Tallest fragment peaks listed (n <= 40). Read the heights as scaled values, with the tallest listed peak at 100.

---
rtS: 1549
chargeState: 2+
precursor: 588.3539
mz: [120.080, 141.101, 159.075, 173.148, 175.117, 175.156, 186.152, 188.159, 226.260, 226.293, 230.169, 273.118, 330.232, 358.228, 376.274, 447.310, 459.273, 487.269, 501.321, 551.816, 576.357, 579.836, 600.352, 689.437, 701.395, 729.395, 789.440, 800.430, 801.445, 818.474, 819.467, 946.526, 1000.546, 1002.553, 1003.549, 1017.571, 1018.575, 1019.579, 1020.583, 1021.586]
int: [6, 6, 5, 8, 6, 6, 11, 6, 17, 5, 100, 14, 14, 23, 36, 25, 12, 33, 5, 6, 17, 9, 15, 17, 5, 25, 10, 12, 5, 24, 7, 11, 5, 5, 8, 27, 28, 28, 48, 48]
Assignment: (tmt)-ADALEAK(tmt)
Probability correct: 0.90
Other candidates: n/a
Modifications: a TMT 6/10/11-plex tag on the N-terminus and a TMT 6/10/11-plex tag on K7
Error: -2.6 ppm
Intensity explained: 43%
Backbone bonds with an ion: 4 of 6
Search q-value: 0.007
Protein's organism: Homo sapiens
Observed mass: 1174.693 Da
What each peak is:
| m/z | ion |
|---|---|
| 230.169 | cleaved tag |
| 376.274 | y1 |
| 447.310 | y2 |
| 459.273 | a3 |
| 487.269 | b3 |
| 576.357 | y3 |
| 579.836 | p-NH3 2+ |
| 600.352 | b4 |
| 689.437 | y4 |
| 729.395 | b5 |
| 800.430 | b6 |

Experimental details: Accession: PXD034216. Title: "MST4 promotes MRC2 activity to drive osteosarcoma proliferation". The specimen is from Homo sapiens. Experimental condition: strain: SaOS-2; material: osteosarcoma cells; tmt mix: MST4 overexpression and empty vector control, three replicates each. The enzyme used for digestion was trypsin. How were the spectra acquired? On Orbitrap Fusion, using HCD.